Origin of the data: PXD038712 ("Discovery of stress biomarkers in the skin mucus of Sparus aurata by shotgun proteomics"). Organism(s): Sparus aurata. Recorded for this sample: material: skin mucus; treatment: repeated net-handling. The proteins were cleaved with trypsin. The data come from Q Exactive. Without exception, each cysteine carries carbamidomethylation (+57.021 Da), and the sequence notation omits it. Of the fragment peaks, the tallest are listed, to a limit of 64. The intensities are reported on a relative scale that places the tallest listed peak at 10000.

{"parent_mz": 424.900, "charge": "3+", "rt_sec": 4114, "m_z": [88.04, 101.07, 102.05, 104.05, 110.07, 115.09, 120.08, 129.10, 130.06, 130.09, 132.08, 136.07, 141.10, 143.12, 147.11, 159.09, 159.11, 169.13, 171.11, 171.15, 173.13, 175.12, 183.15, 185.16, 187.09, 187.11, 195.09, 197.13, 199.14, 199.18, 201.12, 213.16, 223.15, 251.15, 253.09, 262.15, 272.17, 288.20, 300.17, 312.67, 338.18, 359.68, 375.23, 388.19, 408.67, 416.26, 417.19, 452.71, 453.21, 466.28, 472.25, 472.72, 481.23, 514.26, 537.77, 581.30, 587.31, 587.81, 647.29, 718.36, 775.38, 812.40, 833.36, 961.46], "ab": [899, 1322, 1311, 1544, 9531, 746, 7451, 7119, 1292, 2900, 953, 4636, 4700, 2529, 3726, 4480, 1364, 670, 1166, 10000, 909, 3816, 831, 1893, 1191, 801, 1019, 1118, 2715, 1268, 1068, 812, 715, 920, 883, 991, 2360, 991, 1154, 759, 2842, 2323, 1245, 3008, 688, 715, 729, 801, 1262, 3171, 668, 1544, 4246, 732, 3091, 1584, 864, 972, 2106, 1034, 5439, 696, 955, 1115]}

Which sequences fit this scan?
1) VVLWGHDYRK, 99%

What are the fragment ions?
{"y1": 147.11, "y3": 466.28, "y4": 581.30, "y5": 718.36, "y5²⁺": 359.68, "y6": 775.38, "y6²⁺": 388.19, "y7": 961.46, "y7²⁺": 481.23, "y8²⁺": 537.77, "y9²⁺": 587.31, "b2": 199.14, "y1-H2O": 129.10, "y1-NH3": 130.09, "y7-NH3²⁺": 472.72, "a2": 171.15, "internal VL-CO": 185.16, "internal GH": 195.09, "internal VL": 213.16, "internal HD": 253.09, "internal LW-CO": 272.17, "internal LW": 300.17, "immonium D": 88.04, "immonium H": 110.07, "immonium Y": 136.07, "immonium W": 159.09, "y9²⁺ M+1": 587.81}

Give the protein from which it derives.
EMAP like 2 (EML2, A0A671WED7), residues 468 to 477.

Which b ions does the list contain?
b2.